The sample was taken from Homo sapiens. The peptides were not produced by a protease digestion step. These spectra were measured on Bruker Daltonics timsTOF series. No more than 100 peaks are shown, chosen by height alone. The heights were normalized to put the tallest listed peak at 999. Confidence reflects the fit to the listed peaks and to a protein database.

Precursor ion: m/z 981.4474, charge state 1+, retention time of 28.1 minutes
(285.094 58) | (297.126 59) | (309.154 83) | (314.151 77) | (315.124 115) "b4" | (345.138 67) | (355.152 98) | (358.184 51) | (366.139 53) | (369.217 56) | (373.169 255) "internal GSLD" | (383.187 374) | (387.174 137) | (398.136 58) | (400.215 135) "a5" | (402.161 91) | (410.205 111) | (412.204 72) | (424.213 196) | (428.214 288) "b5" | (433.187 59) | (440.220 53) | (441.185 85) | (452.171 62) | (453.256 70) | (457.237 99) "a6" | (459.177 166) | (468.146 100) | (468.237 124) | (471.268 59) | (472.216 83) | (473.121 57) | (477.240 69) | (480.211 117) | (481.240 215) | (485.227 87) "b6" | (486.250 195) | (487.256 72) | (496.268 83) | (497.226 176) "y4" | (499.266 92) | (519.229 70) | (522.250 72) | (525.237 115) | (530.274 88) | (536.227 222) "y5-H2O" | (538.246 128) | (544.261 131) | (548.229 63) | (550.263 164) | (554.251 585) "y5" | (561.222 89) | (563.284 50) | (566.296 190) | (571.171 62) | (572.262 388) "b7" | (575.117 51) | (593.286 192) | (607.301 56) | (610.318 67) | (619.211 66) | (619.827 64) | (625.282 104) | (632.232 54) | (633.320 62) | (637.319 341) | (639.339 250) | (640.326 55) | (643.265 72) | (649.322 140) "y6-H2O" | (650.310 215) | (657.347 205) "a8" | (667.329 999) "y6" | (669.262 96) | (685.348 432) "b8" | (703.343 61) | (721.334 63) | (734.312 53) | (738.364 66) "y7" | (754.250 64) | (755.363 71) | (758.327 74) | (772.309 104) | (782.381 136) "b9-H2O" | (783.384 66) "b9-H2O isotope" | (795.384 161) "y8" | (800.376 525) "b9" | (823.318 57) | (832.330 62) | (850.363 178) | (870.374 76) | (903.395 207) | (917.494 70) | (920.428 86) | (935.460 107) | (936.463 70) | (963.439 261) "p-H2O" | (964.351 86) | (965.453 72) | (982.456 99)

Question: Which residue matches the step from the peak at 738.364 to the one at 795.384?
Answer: Measured gap 57.020 versus residue mass 57.021: a match to glycine (G).

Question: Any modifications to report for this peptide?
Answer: No modifications to list.

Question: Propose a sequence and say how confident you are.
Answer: GEGAIGSLDY (99%)